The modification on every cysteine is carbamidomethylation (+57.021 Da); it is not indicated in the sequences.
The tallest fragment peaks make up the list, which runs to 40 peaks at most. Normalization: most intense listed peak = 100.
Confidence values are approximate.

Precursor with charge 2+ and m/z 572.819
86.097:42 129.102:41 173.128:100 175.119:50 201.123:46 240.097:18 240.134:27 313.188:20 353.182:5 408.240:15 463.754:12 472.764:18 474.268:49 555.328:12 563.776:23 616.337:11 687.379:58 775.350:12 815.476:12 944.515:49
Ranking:
1. TVEKAEQLAR | confident, 99%
Monoisotopic mass: 1143.6248 Da | Explained intensity: 70% | Bond coverage: 5 of 9 | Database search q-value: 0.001
Peak labels: y1 (175.119), y5 (616.337), y6 (687.379), y7 (815.476), y7^2 (408.240), y8 (944.515), y8^2 (472.764), b2 (201.123), y8-H2O^2 (463.754), a2 (173.128), int QLA (313.188), immonium L/I (86.097)

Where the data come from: The analysed material came from Pseudomonas putida KT2440. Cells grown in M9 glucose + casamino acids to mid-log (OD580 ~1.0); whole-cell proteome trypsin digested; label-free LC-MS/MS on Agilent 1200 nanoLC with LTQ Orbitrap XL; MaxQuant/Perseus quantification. Recorded for this sample: strain: PaW85 (KT2440 isogenic); material: whole cells; genotype: wild type; medium: M9 glucose + casamino acids; time: mid-log phase. Enzyme: trypsin. The instrument in this experiment was LTQ Orbitrap XL.